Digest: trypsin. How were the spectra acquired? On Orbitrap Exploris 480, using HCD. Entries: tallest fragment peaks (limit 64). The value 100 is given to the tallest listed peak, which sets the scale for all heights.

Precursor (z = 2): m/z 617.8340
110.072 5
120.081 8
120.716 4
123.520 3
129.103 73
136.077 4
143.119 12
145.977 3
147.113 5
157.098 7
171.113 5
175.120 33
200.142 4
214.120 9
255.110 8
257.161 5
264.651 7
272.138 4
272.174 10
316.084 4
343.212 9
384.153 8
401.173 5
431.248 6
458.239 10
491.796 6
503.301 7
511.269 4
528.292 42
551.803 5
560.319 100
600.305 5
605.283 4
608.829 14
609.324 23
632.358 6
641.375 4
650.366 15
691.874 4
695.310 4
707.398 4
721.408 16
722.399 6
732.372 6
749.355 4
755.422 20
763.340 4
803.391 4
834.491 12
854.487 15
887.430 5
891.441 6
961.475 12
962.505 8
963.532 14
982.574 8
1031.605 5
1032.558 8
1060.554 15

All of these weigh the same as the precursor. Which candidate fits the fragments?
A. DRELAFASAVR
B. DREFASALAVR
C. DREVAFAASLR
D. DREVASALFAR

Which one? A, DRELAFASAVR. Matched b and y ions stand at 13 for A, 8 for B, 7 for C and 7 for D.

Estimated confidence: 0.99
Labelled peaks: y(1) 175.120, y(5) 503.301, y(6) 650.366, y(7) 721.408, y(8) 834.491, y(9) 963.532, y(10) 2+ 560.319, b(2) 272.138, b(3) 401.173, b(6) 732.372, b(7) 803.391, b(9) 961.475, b(10) 1060.554, y(2)-NH3 257.161, y(6)-H2O 632.358, y(10)-NH3 2+ 551.803, b(2)-NH3 255.110, b(3)-NH3 384.153, a(10) 1032.558, parent-H2O 2+ 608.829, parent-NH3 2+ 609.324, AV-CO internal 143.119, AV internal 171.113, immonium F 120.081